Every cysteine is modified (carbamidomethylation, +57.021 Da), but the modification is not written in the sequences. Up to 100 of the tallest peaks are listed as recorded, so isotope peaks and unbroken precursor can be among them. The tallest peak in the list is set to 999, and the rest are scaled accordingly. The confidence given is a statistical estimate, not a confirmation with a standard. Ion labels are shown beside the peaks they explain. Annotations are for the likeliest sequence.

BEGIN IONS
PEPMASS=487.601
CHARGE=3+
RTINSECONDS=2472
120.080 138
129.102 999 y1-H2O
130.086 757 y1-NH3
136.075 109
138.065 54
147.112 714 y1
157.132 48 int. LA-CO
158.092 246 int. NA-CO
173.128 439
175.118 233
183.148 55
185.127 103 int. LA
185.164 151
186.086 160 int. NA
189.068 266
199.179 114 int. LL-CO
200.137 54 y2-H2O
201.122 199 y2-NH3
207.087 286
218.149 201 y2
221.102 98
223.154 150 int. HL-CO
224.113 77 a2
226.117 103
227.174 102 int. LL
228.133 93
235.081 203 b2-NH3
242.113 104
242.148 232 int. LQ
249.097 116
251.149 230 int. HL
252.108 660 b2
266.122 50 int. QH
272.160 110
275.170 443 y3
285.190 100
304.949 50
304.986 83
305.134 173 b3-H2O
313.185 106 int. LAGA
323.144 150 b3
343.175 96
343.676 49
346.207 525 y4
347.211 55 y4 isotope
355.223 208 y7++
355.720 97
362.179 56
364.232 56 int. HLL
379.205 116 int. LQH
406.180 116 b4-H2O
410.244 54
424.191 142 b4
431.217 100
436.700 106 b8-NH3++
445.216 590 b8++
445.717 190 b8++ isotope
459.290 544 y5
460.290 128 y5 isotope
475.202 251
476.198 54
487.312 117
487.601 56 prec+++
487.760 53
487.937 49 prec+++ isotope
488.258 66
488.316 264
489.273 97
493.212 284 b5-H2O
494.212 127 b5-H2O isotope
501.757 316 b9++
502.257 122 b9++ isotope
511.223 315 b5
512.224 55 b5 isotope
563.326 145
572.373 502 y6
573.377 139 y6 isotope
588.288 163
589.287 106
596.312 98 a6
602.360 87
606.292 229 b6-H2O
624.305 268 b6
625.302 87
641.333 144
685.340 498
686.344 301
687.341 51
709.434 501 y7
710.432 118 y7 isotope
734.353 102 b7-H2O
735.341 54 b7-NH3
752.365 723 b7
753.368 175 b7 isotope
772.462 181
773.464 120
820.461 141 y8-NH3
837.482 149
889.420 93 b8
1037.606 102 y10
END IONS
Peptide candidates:
#1 HNATSLQHLLAGAK - confident, 99%
Chemical formula: C63H105N21O19
Theoretical neutral mass: 1459.7896 Da
Intensity explained: 69%
Bond coverage: 12 of 13
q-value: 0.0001
From protein: N-alpha-acetyltransferase 16, NatA auxiliary subunit (Naa16, Q9DBB4)
Protein's organism: Mus musculus
Neutral mass: 1459.781 Da
Order not shown by the fragments: H1-N2

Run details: Origin (species): Mus musculus. Conditions of this sample: material: male germ cells; fraction: fraction 5. Digestion: trypsin. The spectra come from Q Exactive HF, and fragmentation was by HCD.